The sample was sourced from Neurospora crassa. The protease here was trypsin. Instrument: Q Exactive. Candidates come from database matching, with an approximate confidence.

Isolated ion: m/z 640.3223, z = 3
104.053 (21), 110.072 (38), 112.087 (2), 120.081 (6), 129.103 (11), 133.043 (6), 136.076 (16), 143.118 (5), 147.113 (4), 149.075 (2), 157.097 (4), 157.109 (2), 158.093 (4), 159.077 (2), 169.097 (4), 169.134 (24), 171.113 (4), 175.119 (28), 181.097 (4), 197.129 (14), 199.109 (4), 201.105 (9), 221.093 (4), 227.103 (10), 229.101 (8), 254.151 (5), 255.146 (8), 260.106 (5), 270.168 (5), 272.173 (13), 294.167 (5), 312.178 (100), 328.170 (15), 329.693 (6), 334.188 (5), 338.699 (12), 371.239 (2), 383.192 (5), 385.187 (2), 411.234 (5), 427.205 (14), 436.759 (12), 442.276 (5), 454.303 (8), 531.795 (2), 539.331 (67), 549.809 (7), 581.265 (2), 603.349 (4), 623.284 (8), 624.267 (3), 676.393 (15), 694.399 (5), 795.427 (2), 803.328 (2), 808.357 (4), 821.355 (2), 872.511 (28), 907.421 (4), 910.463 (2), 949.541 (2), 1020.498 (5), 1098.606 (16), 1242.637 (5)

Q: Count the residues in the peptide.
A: 18 residues in total.

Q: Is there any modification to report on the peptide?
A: No.

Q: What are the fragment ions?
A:
m/z 104.053: M immonium
m/z 110.072: H immonium
m/z 112.087: R-NH3 immonium
m/z 129.103: int VG-CO
m/z 136.076: Y immonium
m/z 143.118: int AV-CO
m/z 157.097: int VG
m/z 157.109: y1-H2O
m/z 158.093: y1-NH3
m/z 169.097: int PA
m/z 169.134: int PV-CO
m/z 171.113: int AV
m/z 175.119: y1
m/z 197.129: int PV
m/z 199.109: int PE-CO
m/z 201.105: a2
m/z 221.093: int YG
m/z 227.103: int PE
m/z 229.101: b2
m/z 254.151: int PVG
m/z 255.146: y2-NH3
m/z 270.168: y5^2+
m/z 272.173: y2
m/z 328.170: b3
m/z 334.188: int PVH
m/z 338.699: y6^2+
m/z 371.239: y3
m/z 383.192: int PVGE
m/z 385.187: b4
m/z 436.759: y8^2+
m/z 442.276: y4
m/z 539.331: y5
m/z 549.809: y10^2+
m/z 676.393: y6
m/z 803.328: b8-H2O
m/z 821.355: b8
m/z 872.511: y8
m/z 1098.606: y10
m/z 1242.637: y12

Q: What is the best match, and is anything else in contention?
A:
1) MPVGEYGSPEPVHPAVPR | 99%

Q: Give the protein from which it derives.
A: Deoxyribose-phosphate aldolase 2 (NCU00597, Q7SI54), residues 205 to 222.

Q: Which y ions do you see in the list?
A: y1, y2, y3, y4, y5, y6, y8, y10 and y12.

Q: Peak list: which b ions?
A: b2, b3, b4 and b8.

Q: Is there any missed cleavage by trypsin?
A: None present.